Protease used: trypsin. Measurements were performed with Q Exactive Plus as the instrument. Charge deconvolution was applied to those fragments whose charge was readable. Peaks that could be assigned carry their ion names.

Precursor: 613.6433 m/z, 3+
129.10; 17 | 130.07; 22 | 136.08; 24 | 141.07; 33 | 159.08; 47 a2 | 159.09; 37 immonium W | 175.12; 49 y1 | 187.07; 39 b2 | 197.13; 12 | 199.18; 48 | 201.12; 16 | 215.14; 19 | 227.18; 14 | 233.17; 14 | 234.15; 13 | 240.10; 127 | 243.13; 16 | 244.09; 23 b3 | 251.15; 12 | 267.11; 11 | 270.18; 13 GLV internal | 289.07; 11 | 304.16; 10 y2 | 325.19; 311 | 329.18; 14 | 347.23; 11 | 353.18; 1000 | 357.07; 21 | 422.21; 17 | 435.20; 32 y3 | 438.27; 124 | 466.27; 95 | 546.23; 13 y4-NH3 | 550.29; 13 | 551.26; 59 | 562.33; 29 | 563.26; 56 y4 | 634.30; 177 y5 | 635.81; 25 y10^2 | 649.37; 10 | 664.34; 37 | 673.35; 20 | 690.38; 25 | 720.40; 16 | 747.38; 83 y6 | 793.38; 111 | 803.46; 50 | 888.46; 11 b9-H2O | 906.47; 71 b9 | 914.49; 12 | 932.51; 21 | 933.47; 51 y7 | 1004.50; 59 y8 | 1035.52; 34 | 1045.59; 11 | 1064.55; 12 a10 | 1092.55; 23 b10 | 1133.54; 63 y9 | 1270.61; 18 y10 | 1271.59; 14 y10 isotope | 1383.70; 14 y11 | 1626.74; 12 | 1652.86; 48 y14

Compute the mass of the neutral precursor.
The neutral mass is 1837.908 Da, from (m/z − 1.00728) × 3.

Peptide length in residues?
It has 16 residues.

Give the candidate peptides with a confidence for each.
{"GEGLVLHEAWLAQMER": "99%"}

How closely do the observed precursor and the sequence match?
Error -3.5 ppm vs. calculated m/z 613.6454.